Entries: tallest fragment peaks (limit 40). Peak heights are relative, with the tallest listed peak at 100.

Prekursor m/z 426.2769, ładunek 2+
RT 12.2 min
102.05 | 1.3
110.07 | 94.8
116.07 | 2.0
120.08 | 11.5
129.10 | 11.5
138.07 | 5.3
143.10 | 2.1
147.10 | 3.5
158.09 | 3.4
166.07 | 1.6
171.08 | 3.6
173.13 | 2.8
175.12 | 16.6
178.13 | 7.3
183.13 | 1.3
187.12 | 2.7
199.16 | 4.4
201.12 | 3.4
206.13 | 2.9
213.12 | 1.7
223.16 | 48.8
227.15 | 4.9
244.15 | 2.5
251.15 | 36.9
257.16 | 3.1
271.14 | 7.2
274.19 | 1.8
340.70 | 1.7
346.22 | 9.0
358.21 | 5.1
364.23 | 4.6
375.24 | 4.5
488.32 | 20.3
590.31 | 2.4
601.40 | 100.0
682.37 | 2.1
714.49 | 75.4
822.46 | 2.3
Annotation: 175.12: y1, 274.19: y2, 375.24: y3, 488.32: y4, 601.40: y5, 714.49: y6, 251.15: b2, 364.23: b3, 158.09: y1-NH3, 257.16: y2-NH3, 358.21: y3-NH3, 346.22: b3-H2O, 223.16: a2, 173.13: TV-CO internal, 201.12: TV internal, 110.07: immonium H
Possible identities:
#1 HLILTVR	80%
#2 HLIITVR	15%
I/L variants: identical fragment masses.

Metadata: The enzyme used for digestion was trypsin.